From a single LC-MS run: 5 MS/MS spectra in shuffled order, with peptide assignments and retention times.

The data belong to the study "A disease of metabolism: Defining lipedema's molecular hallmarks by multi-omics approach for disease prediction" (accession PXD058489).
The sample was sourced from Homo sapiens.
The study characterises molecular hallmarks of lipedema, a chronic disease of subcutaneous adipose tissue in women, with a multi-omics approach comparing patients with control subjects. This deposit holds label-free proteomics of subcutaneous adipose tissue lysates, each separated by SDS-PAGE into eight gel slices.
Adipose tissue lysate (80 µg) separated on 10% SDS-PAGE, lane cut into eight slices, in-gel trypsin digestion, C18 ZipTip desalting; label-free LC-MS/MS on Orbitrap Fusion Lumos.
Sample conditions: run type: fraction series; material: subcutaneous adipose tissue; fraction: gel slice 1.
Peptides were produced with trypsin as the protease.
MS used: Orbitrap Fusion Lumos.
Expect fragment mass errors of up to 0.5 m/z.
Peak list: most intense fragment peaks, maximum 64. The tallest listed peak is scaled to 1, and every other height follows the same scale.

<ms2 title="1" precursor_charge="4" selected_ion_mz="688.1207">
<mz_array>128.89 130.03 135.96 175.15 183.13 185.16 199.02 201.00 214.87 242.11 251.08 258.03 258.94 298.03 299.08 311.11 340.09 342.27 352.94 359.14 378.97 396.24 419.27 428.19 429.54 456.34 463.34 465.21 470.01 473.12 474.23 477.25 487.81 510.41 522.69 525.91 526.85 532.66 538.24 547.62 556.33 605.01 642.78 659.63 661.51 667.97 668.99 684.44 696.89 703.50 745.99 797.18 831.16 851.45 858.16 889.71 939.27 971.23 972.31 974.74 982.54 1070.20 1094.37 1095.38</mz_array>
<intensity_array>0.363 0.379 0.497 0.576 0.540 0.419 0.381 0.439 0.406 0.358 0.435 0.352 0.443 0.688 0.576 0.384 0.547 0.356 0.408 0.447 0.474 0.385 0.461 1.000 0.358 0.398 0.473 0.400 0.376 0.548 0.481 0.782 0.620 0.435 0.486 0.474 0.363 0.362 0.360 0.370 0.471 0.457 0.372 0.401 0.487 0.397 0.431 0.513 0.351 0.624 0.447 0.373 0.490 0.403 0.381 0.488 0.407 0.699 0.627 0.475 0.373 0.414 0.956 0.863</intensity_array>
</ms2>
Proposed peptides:
* QLHTAYSGLVSSLQGLPAELQQPVGR 99%
Peak annotations:
- 175.15: y1
- 428.19: y4
- 556.33: y5
- 684.44: y6
- 1094.37: y10
- 696.89: y13^2
- 889.71: y17^2
- 242.11: b2
- 378.97: b3
- 858.16: b8
- 971.23: b9
- 797.18: y7 or y15^2
- 135.96: immonium Y
Eluted at 123.3 min

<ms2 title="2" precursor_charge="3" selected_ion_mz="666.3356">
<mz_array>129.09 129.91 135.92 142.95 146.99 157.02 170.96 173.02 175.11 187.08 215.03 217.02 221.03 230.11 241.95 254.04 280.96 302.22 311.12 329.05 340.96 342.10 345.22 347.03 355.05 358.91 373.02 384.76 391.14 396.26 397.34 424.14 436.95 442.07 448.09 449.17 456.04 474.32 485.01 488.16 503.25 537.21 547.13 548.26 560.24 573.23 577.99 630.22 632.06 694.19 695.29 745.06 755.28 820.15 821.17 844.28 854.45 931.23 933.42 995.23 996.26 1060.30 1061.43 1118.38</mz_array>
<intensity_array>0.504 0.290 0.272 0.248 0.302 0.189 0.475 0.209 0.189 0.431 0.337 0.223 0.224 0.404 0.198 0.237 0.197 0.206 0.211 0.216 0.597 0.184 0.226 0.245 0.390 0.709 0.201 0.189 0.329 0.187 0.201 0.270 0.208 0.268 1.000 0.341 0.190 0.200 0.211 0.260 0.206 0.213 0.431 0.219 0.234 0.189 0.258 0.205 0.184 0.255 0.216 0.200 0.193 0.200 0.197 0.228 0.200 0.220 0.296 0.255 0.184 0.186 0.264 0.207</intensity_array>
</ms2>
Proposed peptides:
* STASLLATQESDVM[+15.9949]VGPFK 99%
Peak annotations:
- 146.99: y1
- 391.14: y3
- 448.09: y4
- 547.13: y5
- 694.19: y6
- 995.23: y9
- 347.03: b4
- 573.23: b6
- 170.96: b2-H2O
- 241.95: b3-H2O
- 329.05: b4-H2O
- 442.07: b5-H2O
- 373.02: y3-H2O or b8^2
- 449.17: y4 M+1
- 996.26: y9 M+1
Eluted at 108.7 min

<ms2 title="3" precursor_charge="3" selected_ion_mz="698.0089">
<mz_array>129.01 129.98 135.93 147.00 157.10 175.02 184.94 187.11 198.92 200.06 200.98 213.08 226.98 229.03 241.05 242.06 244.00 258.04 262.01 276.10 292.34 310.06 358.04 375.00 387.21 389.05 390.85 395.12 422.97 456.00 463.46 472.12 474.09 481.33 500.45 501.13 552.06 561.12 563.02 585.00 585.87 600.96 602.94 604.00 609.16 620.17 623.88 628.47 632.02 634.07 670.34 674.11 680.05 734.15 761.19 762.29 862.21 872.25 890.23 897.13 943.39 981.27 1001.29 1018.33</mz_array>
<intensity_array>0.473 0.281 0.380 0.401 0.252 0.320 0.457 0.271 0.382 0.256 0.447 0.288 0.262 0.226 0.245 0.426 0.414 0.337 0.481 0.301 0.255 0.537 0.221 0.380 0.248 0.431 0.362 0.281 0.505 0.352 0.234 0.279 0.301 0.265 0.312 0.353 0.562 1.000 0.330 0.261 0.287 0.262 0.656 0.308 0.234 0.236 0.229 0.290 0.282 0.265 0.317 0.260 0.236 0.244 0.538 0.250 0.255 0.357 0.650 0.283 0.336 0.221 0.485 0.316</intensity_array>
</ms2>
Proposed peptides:
* ETDQM[+15.9949]LQVLQESLGELDK 99%
Peak annotations:
- 147.00: y1
- 262.01: y2
- 375.00: y3
- 561.12: y5
- 674.11: y6
- 761.19: y7
- 890.23: y8
- 1018.33: y9
- 680.05: y12^2
- 474.09: b4
- 734.15: b6
- 862.21: b7
- 358.04: y3-NH3
- 456.00: b4-H2O
- 762.29: y7 M+1
Eluted at 127.5 min

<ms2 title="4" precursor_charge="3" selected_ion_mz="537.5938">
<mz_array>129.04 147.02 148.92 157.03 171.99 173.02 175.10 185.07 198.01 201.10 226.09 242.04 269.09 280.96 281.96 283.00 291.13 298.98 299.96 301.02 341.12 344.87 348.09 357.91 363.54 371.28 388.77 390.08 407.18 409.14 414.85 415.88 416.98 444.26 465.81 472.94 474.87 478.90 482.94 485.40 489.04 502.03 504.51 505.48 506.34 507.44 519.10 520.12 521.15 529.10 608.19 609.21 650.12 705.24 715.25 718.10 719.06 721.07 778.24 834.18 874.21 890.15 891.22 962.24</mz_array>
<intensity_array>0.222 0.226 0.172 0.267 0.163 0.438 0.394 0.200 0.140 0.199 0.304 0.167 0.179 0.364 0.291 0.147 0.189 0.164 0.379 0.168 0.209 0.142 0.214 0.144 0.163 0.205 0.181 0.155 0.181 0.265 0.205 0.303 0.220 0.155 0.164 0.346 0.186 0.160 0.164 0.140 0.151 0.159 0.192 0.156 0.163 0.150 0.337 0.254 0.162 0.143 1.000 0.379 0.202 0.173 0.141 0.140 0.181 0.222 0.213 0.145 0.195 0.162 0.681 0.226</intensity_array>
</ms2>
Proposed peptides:
* KM[+15.9949]NM[+15.9949]LAGPQPYGGSK 99%
Peak annotations:
- 147.02: y1
- 291.13: y3
- 348.09: y4
- 608.19: y6
- 390.08: b3
- 269.09: b4^2
- 650.12: b5
- 778.24: b7
- 129.04: y1-H2O
- 519.10: b4-H2O
- 609.21: y6 M+1
Eluted at 44.3 min

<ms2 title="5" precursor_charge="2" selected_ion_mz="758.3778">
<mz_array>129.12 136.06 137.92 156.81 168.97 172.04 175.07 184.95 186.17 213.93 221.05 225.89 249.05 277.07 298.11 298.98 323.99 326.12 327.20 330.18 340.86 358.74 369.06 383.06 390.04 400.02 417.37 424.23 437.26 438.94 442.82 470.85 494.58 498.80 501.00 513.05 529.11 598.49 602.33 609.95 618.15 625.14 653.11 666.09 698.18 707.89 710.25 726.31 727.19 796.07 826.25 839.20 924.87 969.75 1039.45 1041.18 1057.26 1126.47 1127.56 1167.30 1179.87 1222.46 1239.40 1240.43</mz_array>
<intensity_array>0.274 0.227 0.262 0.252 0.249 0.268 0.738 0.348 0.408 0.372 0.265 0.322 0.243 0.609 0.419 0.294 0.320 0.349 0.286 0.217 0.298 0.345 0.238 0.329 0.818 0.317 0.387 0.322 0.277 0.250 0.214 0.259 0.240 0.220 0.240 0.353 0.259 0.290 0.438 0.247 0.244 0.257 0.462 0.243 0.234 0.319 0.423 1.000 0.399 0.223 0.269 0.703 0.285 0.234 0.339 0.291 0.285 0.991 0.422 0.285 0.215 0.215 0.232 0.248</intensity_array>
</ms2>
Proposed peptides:
* M[+15.9949]EISAELPQTPQR 99%
Peak annotations:
- 175.07: y1
- 400.02: y3
- 726.31: y6
- 839.20: y7
- 1039.45: y9
- 1126.47: y10
- 277.07: b2
- 390.04: b3
- 249.05: a2
- 727.19: y6 M+1
- 1127.56: y10 M+1
Eluted at 75.5 min